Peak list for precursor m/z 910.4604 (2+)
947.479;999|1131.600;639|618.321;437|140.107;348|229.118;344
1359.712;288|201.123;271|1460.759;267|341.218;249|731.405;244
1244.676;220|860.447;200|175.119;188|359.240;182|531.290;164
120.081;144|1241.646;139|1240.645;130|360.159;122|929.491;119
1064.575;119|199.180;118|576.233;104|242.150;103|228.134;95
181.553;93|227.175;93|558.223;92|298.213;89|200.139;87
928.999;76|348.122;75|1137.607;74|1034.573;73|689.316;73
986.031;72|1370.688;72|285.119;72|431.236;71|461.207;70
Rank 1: DLMTDLK[+56.0262]SEISGDLAR
Confidence: 90%
Other possibilities: none found
PTMs: propionylation on K7; Molecular formula: C76H130N20O29S; Error: +1.6 ppm; Bonds covered: 12 of 15; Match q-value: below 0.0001; Protein match: Annexin A6 (ANXA6, P08133)
Fragment annotation: 175.119 = y1; 201.123 = a2; 229.118 = b2; 298.213 = internal-LK[+56.0262]; 348.122 = internal-MTD; 359.240 = y3; 360.159 = b3; 461.207 = b4; 531.290 = y5; 558.223 = b5-H2O; 576.233 = b5; 618.321 = y6; 689.316 = b6; 731.405 = y7; 860.447 = y8; 947.479 = y9; 1131.600 = y10; 1244.676 = y11; 1359.712 = y12; 1460.759 = y13

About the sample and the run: Organisms in this study: Escherichia coli and Homo sapiens. Sample conditions: strain: A549; material: cells; treatment: no fixation; dose: 1 mM labeling reagent; time: 30 min labeling; medium: Ham's F-12K with 10% FBS. Digestion: trypsin. Fragmentation: HCD; instrument: Orbitrap Eclipse.